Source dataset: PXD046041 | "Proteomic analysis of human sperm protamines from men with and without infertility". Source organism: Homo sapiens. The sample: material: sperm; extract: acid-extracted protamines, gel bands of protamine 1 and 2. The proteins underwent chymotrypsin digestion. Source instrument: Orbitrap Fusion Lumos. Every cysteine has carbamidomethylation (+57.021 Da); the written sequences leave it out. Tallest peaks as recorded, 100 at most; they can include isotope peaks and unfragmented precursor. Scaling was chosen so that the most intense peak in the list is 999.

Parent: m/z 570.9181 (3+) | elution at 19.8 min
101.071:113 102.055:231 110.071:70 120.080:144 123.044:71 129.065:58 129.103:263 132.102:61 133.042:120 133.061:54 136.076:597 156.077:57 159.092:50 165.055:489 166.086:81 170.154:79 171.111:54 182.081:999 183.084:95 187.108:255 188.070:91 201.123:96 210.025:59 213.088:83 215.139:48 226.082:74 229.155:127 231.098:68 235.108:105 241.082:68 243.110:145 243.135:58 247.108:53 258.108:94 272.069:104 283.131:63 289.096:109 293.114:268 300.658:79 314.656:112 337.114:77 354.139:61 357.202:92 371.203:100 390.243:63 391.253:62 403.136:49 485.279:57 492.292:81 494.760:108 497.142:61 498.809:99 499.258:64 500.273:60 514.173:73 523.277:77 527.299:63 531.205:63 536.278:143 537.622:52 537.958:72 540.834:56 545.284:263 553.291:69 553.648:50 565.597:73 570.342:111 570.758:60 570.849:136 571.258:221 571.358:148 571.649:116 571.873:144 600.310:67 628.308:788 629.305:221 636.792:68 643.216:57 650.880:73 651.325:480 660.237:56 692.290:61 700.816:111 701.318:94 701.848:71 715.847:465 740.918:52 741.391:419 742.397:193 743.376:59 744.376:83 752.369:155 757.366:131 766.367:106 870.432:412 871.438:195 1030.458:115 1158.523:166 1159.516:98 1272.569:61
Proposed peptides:
1) DVRQEIECQNQEY | 0.99
Chemical formula: C69H107N21O28S; Matched intensity: 41%; Bond coverage: 10 of 12; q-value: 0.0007; Protein's organism: Homo sapiens; Specificity: one end was not made by the enzyme
Peak annotations:
- 182.08: y1
- 371.20: b3
- 499.26: b4
- 628.31: b5
- 314.66: b5(2+)
- 741.39: b6
- 870.43: b7
- 1030.46: b8
- 1158.52: b9
- 1272.57: b10
- 636.79: b10(2+)
- 700.82: b11(2+)
- 293.11: y2-18
- 187.11: a2
- 600.31: a5
- 101.07: Q immonium
- 102.06: E immonium
- 133.04: C(cam) immonium
- 136.08: Y immonium
- 183.08: y1 isotope
- 701.32: b11(2+) isotope
- 742.40: b6 isotope
- 871.44: b7 isotope